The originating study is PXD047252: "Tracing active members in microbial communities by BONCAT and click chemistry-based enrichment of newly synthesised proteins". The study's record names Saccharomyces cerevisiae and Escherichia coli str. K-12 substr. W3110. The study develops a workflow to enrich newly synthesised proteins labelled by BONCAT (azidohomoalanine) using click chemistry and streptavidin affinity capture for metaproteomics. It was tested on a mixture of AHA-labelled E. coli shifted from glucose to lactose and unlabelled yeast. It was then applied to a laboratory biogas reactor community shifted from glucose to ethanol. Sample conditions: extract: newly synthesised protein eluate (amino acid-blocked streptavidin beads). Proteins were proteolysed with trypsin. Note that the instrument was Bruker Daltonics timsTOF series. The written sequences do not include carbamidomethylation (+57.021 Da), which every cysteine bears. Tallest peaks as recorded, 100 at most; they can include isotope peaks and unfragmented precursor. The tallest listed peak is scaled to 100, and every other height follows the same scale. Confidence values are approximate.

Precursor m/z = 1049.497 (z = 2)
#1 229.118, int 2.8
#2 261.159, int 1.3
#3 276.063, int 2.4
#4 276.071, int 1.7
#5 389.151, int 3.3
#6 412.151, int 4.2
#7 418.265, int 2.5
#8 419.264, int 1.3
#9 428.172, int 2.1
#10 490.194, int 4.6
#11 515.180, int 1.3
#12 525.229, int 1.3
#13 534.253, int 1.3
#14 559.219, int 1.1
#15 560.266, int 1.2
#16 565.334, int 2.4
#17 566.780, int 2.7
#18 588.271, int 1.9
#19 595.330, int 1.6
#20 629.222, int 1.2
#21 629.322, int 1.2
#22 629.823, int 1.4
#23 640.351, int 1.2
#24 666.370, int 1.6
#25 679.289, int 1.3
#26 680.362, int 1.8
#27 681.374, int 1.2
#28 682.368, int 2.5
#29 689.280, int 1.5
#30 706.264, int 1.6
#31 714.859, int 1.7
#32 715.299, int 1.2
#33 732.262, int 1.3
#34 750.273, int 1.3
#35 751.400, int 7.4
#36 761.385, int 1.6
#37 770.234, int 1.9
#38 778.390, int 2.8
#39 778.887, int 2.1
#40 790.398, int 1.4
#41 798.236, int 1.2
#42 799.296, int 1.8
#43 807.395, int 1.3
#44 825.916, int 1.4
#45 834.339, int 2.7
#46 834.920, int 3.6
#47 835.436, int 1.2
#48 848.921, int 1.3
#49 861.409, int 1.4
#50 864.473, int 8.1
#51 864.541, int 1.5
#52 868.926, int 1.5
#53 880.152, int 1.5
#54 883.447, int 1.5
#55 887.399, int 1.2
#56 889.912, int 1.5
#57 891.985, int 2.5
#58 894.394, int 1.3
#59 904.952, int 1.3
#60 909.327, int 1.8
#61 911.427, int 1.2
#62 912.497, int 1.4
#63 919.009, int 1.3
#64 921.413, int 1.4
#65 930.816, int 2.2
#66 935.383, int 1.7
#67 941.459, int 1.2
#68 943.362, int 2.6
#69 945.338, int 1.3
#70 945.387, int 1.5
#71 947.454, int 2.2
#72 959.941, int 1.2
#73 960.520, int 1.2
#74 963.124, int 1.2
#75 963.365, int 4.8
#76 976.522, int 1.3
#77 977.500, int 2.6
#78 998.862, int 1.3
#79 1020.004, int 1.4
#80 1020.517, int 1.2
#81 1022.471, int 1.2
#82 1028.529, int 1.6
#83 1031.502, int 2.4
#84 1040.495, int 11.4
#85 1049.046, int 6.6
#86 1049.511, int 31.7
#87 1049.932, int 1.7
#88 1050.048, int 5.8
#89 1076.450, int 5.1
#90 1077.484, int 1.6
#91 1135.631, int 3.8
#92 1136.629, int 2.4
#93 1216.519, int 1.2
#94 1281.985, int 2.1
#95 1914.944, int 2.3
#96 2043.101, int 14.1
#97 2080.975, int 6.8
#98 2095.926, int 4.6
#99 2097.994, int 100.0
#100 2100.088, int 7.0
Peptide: CDITSEQELSALADFAISK (0.99)
Molecular formula: C89H144N22O34S
Calculated mass: 2096.9936 Da
Matched intensity: 46%
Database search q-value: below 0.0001
Source protein: 7alpha-hydroxysteroid dehydrogenase (hdhA, P0AET9)
Location: 67-85
Precursor neutral mass: 2096.979 Da
Order taken from the database: C1-D2, S10-A11, A16-K19
Peak assignments:
276.06: b2
389.15: b3
418.27: y4
490.19: b4
559.22: b5-H2O
565.33: y5
680.36: y6
706.26: b6
751.40: y7
761.39: y14++
834.34: b7
864.47: y8
963.37: b8
1040.50: precursor-H2O++
1076.45: b9
1135.63: y11
1136.63: y11 13C
1216.52: b11-H2O
2097.99: precursor